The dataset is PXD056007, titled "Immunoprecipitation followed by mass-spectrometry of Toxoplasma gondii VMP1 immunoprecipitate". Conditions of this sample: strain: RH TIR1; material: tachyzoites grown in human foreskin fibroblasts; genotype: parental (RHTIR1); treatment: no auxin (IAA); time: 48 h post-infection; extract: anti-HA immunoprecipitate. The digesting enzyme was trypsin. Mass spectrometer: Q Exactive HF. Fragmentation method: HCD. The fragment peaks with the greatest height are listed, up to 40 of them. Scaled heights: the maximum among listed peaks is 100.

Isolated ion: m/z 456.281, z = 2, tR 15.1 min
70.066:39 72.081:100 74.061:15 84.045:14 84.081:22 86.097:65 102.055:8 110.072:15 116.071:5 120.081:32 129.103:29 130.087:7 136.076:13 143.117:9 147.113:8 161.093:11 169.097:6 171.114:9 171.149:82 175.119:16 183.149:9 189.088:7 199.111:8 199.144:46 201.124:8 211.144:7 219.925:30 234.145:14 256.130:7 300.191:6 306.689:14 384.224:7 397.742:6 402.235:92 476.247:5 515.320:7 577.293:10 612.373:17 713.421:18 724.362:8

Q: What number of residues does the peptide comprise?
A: A total of 9 residues.

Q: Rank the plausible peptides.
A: VVTPIPASK - 99%

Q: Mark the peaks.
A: 70.066 (immonium P) | 72.081 (immonium V) | 74.061 (immonium T) | 84.081 (immonium K-NH3) | 86.097 (immonium L/I) | 129.103 (y1-H2O) | 130.087 (y1-NH3) | 147.113 (y1) | 169.097 (int. PA) | 171.149 (a2) | 183.149 (int. PI-CO) | 199.144 (b2) | 201.124 (int. VT) | 211.144 (int. PI) | 234.145 (y2) | 256.130 (int. PAS) | 300.191 (b3) | 306.689 (y6++) | 384.224 (y4-H2O) | 397.742 (y8-H2O++) | 402.235 (y4) | 515.320 (y5) | 612.373 (y6) | 713.421 (y7)

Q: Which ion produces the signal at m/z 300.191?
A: That peak, m/z 300.191, is b3: the first 3 residues (VVT), charge 1+.